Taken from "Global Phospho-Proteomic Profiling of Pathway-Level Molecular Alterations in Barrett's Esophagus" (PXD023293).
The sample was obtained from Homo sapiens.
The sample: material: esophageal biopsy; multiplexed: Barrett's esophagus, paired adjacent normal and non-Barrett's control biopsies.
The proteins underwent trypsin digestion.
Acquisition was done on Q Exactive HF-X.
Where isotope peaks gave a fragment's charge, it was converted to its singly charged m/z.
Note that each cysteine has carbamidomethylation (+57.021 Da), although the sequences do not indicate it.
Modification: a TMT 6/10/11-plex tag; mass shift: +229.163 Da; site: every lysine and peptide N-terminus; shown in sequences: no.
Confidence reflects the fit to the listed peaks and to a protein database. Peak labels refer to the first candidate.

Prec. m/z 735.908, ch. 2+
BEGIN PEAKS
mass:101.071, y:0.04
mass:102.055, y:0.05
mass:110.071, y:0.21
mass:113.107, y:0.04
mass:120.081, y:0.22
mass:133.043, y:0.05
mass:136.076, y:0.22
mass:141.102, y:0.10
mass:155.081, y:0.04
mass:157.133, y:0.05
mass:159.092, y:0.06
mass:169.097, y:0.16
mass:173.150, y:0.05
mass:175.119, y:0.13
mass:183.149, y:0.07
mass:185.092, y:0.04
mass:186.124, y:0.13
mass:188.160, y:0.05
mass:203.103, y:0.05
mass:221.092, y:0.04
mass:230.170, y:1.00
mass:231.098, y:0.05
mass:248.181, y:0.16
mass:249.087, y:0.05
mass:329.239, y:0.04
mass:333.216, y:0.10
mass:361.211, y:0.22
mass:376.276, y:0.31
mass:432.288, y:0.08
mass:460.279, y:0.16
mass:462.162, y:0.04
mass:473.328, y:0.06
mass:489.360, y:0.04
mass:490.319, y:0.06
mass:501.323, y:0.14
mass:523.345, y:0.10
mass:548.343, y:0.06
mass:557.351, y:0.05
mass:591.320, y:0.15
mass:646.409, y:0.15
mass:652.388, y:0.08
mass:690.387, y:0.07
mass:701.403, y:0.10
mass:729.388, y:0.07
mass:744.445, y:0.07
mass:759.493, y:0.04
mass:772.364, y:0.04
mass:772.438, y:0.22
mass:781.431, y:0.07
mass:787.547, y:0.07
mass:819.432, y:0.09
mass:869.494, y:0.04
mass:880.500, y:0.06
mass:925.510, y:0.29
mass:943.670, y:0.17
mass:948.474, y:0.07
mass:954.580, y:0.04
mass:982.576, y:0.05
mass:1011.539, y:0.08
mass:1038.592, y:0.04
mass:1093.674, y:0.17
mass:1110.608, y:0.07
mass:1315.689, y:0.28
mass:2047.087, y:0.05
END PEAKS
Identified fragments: 230.17 [tag ion]; 376.28 [y_1]; 120.08 [Imm-F]; 361.21 [b_1]; 460.28 [b_2]; 591.32 [b_3]; 523.35 [y_2]; 333.22 [a_1]; 819.43 [b_5]; 1011.54 [y_6]; 432.29 [a_2]; 652.39 [y_3]; 1110.61 [y_7]; 690.39 [b_4]; 948.47 [b_6]; 781.43 [y_4]; 880.50 [y_5]; 102.06 [Imm-E]
Call: MVMVEEFK
Confidence: 99%
Calculated mass: 1469.8028 Da
Bonds covered: 7 of 7
Protein match: Poly(A) polymerase alpha (PAPOLA, P51003)
Protein positions: 335-342
Observed mass: 1469.801 Da